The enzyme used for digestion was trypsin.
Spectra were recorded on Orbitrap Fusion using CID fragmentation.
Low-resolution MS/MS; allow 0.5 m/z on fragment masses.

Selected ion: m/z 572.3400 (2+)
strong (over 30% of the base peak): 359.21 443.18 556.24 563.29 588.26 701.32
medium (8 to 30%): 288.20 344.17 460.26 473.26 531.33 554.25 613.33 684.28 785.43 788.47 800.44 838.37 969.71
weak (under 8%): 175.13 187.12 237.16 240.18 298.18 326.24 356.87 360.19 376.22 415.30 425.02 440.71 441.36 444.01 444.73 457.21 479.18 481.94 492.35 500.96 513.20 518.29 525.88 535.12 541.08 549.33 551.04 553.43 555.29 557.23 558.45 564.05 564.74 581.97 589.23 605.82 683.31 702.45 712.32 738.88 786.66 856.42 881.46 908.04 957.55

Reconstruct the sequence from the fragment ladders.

With m/z 572.3400 and charge 2+, the precursor has a neutral mass of 1142.665 Da.

y series, C-terminal residue first, counted from water plus a proton (19.018):
y1 175.13: +156.11 = R
y2 288.20: +113.07 = L/I
y3 359.21: +71.01 = A
y4 460.26: +101.05 = T
y5 531.33: +71.07 = A
y6 588.26: +56.93 = G
y7 701.32: +113.06 = L/I
y8 800.44: +99.12 = V
From the last y ion to the intact peptide (MH+): 343.23 = a gap (residues unknown)

b ladder from the N-terminus, baseline proton = 1.007:
b? 344.17: +343.16 = a gap (residues unknown)
b? 443.18: +99.01 = V
b? 556.24: +113.06 = L/I
b? 613.33: +57.09 = G
b? 684.28: +70.95 = A
b? 785.43: +101.15 = T
b? 856.42: +70.99 = A
b? 969.71: +113.29 = L/I
Last b ion to MH+ minus water: 155.95 = R

That gives [gap 343.16]VLGATALR; these steps do not settle the rest. Leu and Ile weigh the same, so both are written L.

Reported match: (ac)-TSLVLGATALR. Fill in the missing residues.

Gap 343.16 -> (ac)-TSL (343.174)
Total: 1142.666 Da calculated, 1142.665 Da from the precursor.

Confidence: very strong
What each peak is: 175.13 is y1, 288.20 is y2, 359.21 is y3, 460.26 is y4, 531.33 is y5, 588.26 is y6, 701.32 is y7, 800.44 is y8, 457.21 is y9²⁺, 500.96 is y10²⁺, 344.17 is b3, 443.18 is b4, 556.24 is b5, 613.33 is b6, 684.28 is b7, 785.43 is b8, 856.42 is b9, 969.71 is b10, 683.31 is y7-H2O, 326.24 is b3-H2O, 838.37 is b9-H2O, 563.29 is parent-H2O²⁺, 360.19 is y3 M+1, 444.01 is b4 M+1, 557.23 is b5 M+1, 589.23 is y6 M+1, 702.45 is y7 M+1